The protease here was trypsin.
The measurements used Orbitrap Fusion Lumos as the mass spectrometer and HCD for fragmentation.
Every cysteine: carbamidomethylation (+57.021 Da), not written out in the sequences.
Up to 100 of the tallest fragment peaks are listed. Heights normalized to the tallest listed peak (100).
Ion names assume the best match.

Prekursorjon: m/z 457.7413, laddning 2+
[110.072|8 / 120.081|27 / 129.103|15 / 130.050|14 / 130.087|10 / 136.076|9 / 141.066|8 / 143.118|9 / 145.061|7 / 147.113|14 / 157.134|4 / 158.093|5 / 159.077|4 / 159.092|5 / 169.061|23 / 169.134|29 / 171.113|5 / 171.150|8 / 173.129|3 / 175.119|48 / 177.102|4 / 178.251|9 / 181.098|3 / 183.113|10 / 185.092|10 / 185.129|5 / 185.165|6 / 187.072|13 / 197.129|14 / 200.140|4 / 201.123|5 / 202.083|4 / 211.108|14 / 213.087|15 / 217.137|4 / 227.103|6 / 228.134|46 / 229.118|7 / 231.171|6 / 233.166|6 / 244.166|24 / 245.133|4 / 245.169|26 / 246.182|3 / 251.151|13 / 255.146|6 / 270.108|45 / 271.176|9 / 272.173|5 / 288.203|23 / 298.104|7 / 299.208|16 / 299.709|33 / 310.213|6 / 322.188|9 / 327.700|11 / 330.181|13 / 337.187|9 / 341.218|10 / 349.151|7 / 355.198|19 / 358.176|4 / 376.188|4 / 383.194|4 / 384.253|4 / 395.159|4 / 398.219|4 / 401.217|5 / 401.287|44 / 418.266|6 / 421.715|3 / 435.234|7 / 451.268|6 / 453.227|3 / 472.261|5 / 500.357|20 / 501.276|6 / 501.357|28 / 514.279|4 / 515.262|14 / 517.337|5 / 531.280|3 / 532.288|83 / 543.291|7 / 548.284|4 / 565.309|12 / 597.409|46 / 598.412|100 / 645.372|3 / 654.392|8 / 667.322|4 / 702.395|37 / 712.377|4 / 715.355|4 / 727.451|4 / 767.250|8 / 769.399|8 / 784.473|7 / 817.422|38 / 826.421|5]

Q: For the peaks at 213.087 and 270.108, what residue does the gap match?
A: Between the peaks lies a gap of 57.021, matching glycine (G), for which the residue mass is 57.021.

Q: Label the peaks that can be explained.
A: 175.119 is y1 +R, 435.234 is y3 +PY, 532.288 is y4 +P, 645.372 is y5 +L, 702.395 is y6 +G, 817.422 is y7 +D, 213.087 is b2 +PD, 270.108 is b3 +G, 383.194 is b4 +L, 158.093 is y1-NH3, 514.279 is y4-H2O, 515.262 is y4-NH3, 185.092 is a2, 355.198 is a4, 358.176 is int PPY, 136.076 is imm(Y)

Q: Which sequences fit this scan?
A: PDGLPPYR
P(correct): 0.99
Close rivals: n/a

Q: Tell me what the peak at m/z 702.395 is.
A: The peak at m/z 702.395 is the ion y6, which here means the last 6 residues (GLPPYR), charge 1+.